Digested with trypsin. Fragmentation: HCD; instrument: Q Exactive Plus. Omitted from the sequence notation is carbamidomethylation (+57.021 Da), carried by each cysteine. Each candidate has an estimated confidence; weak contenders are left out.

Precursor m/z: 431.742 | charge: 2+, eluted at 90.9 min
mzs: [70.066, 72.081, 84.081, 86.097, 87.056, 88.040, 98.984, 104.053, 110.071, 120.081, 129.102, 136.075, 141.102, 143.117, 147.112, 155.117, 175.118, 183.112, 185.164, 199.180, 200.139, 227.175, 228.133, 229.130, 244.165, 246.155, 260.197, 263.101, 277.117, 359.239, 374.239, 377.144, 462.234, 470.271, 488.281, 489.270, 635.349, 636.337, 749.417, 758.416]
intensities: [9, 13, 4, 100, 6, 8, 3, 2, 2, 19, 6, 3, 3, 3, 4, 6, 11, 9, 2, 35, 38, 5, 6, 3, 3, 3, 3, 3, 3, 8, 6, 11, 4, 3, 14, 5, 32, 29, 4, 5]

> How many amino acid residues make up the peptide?
Length: 7 residues.

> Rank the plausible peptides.
NLFELAR
Chance of being right: 99%

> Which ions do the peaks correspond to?
  175.118 y1 +R
  246.155 y2 +A
  359.239 y3 +L
  488.281 y4 +E
  635.349 y5 +F
  228.133 b2 +NL
  229.130 y2-NH3
  470.271 y4-H2O
  87.056 a1
  200.139 a2
  277.117 int. FE
  86.097 L/I immonium
  120.081 F immonium

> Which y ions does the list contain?
y1, y2, y3, y4 and y5.

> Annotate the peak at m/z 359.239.
Ion: y3. m/z: 359.239. Corresponds to the last 3 residues (LAR), charge 1+.

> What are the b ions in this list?
b2.

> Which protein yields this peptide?
Vacuolar protein sorting-associated protein 4A (Vps4a, Q8VEJ9), residues 211 to 217.